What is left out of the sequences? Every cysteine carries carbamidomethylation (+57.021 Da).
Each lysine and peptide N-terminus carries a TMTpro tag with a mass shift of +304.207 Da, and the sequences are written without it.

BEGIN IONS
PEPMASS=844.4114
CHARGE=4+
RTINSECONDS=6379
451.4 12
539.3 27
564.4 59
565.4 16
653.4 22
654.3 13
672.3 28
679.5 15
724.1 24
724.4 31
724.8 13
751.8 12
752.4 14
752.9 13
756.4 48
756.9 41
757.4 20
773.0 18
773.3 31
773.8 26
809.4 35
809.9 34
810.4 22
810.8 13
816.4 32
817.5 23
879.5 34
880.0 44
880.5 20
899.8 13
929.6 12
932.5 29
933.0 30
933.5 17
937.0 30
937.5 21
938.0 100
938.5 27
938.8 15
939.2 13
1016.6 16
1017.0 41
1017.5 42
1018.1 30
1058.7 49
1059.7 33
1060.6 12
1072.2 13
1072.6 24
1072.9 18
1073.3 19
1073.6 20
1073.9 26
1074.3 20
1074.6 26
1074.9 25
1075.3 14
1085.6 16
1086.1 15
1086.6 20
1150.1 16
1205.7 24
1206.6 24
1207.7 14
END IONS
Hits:
1. SFNYIEFHCN(+0.98)MDGYVDRIEDLK (confidence 0.95)
Modified residues: deamidation on N10
Precursor error: -2.4 ppm
Matched intensity: 44%
Peak identities:
ion	m/z
b_20(3+)	938.0
y_2	564.4
b_6	1058.7
y_10(2+)	756.4
y_14(2+)	1017.0
b_10(2+)	809.4
y_12(2+)	879.5
b_6 isotope	1059.7
b_4	816.4
y_15(3+)	724.4
y_16(3+)	773.3
y_13(2+)	937.0
b_12(2+)	932.5
b_2	539.3
b_7	1205.7
b_3	653.4
y_2 isotope	565.4
y_15(2+)	1085.6
y_3	679.5
b_5	929.6
y_1	451.4
b_9(2+)	751.8

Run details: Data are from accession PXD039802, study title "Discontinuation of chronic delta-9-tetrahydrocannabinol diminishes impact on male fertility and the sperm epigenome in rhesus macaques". In terms of species, the sample is from Macaca mulatta. Seminal fluid proteins digested on S-Trap micro with trypsin, labelled with TMTpro 18-plex in two plexes with pooled references; 2D reversed-phase fractionation (20 fractions), 140-min LC, Orbitrap Fusion SPS-MS3. Conditions of this sample: run type: fraction series; material: seminal fluid; mixed conditions: pre-THC, moderate THC, heavy THC and post-discontinuation samples plus pooled reference. Digestion: trypsin. Acquisition instrument: Orbitrap Fusion. The fragment scans are low resolution (about ±0.5 m/z).